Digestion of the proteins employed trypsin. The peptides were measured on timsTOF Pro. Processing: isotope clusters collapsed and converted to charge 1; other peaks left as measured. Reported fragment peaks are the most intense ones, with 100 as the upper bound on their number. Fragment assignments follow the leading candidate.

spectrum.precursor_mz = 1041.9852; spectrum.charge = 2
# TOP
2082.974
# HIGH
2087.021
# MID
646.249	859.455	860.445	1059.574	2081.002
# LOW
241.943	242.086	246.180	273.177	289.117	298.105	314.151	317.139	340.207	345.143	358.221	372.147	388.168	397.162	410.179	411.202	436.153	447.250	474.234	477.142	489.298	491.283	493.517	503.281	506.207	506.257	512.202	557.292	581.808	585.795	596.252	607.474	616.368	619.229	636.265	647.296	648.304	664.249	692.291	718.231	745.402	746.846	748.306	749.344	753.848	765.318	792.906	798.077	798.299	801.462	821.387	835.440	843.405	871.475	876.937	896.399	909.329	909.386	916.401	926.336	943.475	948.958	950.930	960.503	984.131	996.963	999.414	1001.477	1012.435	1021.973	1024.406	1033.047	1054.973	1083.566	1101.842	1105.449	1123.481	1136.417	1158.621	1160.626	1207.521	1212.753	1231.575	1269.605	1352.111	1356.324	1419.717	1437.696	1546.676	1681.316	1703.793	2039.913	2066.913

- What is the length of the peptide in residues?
  Residue count: 19.

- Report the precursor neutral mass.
  2081.956 Da, from (m/z − 1.00728) × 2.

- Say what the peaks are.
  246.180: y(2) +VK, 503.281: y(5) +GEA, 616.368: y(6) +L, 745.402: y(7) +E, 859.455: y(8) +N, 960.503: y(9) +T, 1059.574: y(10) +V, 1158.621: y(11) +V, 1419.717: y(13) +TC(+57.02), 664.249: b(6), 765.318: b(7) +T, 1024.406: b(9) +C(+57.02)V, 1123.481: b(10) +V, 943.475: y(9)-NH3, 298.105: b(3)-H2O, 646.249: b(6)-H2O, 1105.449: b(10)-H2O, 636.265: a(6), 2082.974: parent

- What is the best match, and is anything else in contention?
  EDAGQYTC(+57.02)VVTNELGEAVK
Confidence in the match: 99%
Not ruled out: none

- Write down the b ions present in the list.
  b6, b7, b9 and b10.